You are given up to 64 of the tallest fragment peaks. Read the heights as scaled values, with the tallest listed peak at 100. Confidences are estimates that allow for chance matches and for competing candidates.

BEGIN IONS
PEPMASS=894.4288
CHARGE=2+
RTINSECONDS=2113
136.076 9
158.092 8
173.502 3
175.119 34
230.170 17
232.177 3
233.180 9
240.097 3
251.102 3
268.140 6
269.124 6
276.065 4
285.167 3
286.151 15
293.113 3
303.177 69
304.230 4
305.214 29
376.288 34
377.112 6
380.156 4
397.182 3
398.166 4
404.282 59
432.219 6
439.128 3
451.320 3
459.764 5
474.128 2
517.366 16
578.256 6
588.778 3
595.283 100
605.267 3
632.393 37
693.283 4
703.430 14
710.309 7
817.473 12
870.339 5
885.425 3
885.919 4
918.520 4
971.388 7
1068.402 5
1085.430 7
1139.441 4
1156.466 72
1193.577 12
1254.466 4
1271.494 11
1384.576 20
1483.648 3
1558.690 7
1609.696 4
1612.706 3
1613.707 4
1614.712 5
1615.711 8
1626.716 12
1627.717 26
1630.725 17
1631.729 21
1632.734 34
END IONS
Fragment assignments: 175.119 y1 | 303.177 y2 | 432.219 y3 | 595.283 y4 | 710.309 y5 | 870.339 y6 | 971.388 y7 | 1085.430 y8 | 1156.466 y9 | 1271.494 y10 | 1384.576 y11 | 404.282 b1 | 517.366 b2 | 632.393 b3 | 703.430 b4 | 817.473 b5 | 918.520 b6 | 1193.577 b8 | 158.092 y1-17 | 285.167 y2-18 | 286.151 y2-17 | 578.256 y4-17 | 693.283 y5-17 | 1068.402 y8-17 | 1139.441 y9-17 | 1254.466 y10-17 | 376.288 a1 | 885.425 precursor-18^2 | 885.919 precursor-17^2 | 276.065 int C[Carbamidomethyl]D | 293.113 int YE | 377.112 int TC[Carbamidomethyl]D | 439.128 int C[Carbamidomethyl]DY | 136.076 imm. Y | 305.214 cleaved tag
Plausible peptides:
1. [TMTpro]-VLDANTC[Carbamidomethyl]DYEQR (0.99)
Chemical formula: C68[13C]7H119N19[15N]2O27S
Calculated monoisotopic mass: 1786.8481 Da
Precursor error: -2.8 ppm
Explained intensity: 74%
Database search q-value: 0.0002

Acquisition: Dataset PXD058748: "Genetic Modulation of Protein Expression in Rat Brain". The sample is from Rattus norvegicus. Sample details: material: whole brain. Peptides were generated by digestion with trypsin. Recorded with HCD fragmentation (instrument: Orbitrap Fusion).